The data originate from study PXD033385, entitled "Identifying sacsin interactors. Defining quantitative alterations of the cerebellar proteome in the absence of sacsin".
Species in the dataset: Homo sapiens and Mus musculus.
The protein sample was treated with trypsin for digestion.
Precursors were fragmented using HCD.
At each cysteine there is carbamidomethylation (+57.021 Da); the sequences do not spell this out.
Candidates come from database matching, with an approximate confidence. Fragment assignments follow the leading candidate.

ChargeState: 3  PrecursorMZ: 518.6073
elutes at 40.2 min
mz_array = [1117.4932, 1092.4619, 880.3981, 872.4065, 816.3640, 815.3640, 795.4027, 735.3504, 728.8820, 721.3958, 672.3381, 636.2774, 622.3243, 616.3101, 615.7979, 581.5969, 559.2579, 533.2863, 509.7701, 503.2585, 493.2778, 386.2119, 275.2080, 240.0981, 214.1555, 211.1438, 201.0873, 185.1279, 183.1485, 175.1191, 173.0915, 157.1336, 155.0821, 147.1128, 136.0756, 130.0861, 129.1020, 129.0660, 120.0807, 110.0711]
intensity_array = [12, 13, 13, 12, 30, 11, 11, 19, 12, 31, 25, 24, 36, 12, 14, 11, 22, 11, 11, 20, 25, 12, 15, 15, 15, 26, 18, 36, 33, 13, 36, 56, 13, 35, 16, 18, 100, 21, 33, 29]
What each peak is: immonium H = 110.07 | y1 = 175.12 | a2 = 183.15 | b2 = 211.14 | y11²⁺ = 559.26 | y12²⁺ = 615.80 | y6 = 636.28 | y13²⁺ = 672.34 | y14²⁺ = 728.88 | y7 = 735.35 | y8 = 872.41 | y11 = 1117.49
Top candidate: PLLLSGTHVMEGSGR [near certain]
Molecular formula: C66H112N20O21S
Monoisotopic mass: 1552.8032 Da
Precursor mass error: -2.0 ppm
Bonds covered: 8 of 14
Neutral mass: 1552.800 Da